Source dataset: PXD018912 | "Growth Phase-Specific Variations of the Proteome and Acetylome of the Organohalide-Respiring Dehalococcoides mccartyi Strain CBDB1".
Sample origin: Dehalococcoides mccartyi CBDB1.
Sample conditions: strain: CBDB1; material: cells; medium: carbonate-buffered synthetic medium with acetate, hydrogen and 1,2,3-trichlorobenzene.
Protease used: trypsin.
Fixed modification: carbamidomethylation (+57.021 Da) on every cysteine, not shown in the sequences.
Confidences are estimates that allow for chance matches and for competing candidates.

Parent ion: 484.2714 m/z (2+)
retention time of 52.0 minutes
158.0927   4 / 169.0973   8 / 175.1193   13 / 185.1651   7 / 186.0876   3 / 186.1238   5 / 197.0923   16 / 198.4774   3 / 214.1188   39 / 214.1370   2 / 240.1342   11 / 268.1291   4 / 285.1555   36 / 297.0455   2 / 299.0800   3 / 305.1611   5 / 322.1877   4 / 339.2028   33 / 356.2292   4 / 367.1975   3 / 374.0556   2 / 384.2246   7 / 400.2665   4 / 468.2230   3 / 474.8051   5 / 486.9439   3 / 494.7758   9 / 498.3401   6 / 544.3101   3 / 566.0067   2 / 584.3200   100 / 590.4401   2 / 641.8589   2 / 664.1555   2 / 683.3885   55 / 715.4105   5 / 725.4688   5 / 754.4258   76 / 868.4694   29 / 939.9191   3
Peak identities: 175.1193 is y1 +R, 322.1877 is y2 +F, 584.3200 is y4 +VY, 683.3885 is y5 +V, 754.4258 is y6 +A, 868.4694 is y7 +N, 214.1188 is b2 +VN, 285.1555 is b3 +A, 384.2246 is b4 +V, 158.0927 is y1-NH3, 305.1611 is y2-NH3, 468.2230 is y3-NH3, 197.0923 is b2-NH3, 268.1291 is b3-NH3, 367.1975 is b4-NH3, 186.1238 is a2, 356.2292 is a4, 186.0876 is int NA
Sequence: VNAVVYFR, probability 99%
Formula: C46H70N12O11
Calculated monoisotopic mass: 966.5287 Da
Precursor error: -0.5 ppm
Explained intensity: 77%
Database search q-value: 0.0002
Protein match: SPFH domain protein (cbdbA831, A0A916KMH1)
Protein's organism: Dehalococcoides mccartyi
Observed mass: 966.528 Da